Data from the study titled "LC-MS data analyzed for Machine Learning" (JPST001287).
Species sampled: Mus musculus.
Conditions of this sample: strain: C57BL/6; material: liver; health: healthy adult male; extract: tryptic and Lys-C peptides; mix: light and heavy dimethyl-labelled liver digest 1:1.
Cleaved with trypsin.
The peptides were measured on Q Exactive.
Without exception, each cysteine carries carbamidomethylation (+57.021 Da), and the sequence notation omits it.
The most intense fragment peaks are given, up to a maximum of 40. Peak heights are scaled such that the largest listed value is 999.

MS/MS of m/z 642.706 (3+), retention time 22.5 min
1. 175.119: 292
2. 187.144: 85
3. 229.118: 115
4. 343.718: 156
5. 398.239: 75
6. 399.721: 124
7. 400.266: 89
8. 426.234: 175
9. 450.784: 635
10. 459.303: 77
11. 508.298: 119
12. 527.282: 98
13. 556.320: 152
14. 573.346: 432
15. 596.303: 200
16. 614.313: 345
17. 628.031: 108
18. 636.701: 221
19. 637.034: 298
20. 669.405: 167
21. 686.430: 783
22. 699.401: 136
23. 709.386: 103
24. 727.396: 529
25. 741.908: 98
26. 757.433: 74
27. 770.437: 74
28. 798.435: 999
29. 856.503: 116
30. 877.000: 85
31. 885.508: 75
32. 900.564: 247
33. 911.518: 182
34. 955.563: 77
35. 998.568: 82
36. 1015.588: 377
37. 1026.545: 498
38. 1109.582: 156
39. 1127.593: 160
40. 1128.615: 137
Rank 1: K(me2)EQLEAAASQK(me2)LGLLDR
Assignment confidence: doubtful, 35%
Precursor neutral mass: 1925.096 Da
Ions assigned:
1. 175.119: 292 y1
2. 187.144: 85 ?
3. 229.118: 115 internal LD
4. 343.718: 156 y6^2
5. 398.239: 75 ?
6. 399.721: 124 b7^2
7. 400.266: 89 ?
8. 426.234: 175 b8-H2O^2
9. 450.784: 635 ?
10. 459.303: 77 ?
11. 508.298: 119 ?
12. 527.282: 98 ?
13. 556.320: 152 y10-NH3^2
14. 573.346: 432 y5
15. 596.303: 200 ?
16. 614.313: 345 ?
17. 628.031: 108 ?
18. 636.701: 221 precursor-H2O^3
19. 637.034: 298 precursor-NH3^3
20. 669.405: 167 y6-NH3
21. 686.430: 783 y6
22. 699.401: 136 ?
23. 709.386: 103 b6-H2O
24. 727.396: 529 b6
25. 741.908: 98 ?
26. 757.433: 74 ?
27. 770.437: 74 ?
28. 798.435: 999 b7
29. 856.503: 116 ?
30. 877.000: 85 y16-NH3^2
31. 885.508: 75 y16^2
32. 900.564: 247 ?
33. 911.518: 182 ?
34. 955.563: 77 ?
35. 998.568: 82 ?
36. 1015.588: 377 ?
37. 1026.545: 498 ?
38. 1109.582: 156 ?
39. 1127.593: 160 ?
40. 1128.615: 137 ?